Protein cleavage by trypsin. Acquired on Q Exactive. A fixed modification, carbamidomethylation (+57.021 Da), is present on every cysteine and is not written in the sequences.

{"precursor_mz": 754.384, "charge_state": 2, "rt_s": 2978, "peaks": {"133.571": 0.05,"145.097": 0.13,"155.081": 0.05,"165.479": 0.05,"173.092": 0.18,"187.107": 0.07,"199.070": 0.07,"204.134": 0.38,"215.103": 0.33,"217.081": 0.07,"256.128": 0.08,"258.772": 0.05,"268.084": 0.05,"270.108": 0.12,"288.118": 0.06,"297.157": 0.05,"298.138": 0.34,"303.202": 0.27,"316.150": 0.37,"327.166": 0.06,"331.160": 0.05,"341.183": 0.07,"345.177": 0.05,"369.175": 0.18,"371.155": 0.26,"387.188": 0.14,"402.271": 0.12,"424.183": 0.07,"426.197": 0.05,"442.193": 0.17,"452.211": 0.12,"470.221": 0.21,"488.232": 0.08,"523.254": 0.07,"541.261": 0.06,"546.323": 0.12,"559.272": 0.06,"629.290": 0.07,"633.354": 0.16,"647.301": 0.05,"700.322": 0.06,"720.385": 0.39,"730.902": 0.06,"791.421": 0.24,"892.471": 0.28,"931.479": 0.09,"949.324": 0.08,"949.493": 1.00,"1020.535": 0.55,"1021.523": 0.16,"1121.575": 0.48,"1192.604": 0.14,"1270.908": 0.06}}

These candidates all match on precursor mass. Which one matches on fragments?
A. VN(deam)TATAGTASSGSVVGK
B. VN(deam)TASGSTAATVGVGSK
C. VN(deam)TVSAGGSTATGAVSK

A
The b and y ion matches total 17 for A, 6 for B and 4 for C.

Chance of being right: 98%
Peak identities: 949.493 = y11 | 1020.535 = y12 | 1121.575 = y13 | 720.385 = y8 | 204.134 = y2 | 316.150 = b3 | 298.138 = b3-H2O | 215.103 = b2 | 892.471 = y10 | 303.202 = y3 | 791.421 = y9 | 470.221 = b5-H2O | 369.175 = b4-H2O | 173.092 = internal-TA | 633.354 = y7 | 1192.604 = y14 | 387.188 = b4 | 145.097 = internal-TA-CO | 402.271 = y4 | 270.108 = internal-N(deam)TA-H2O | 546.323 = y6 | 931.479 = y11-H2O | 488.232 = b5 | 199.070 = internal-N(deam)T-H2O | 187.107 = a2 | 217.081 = internal-N(deam)T | 288.118 = internal-N(deam)TA | 541.261 = b6-H2O | 559.272 = b6 | 700.322 = b8-NH3 | 331.160 = internal-TAGT | 155.081 = internal-TA-H2O | 345.177 = internal-TATA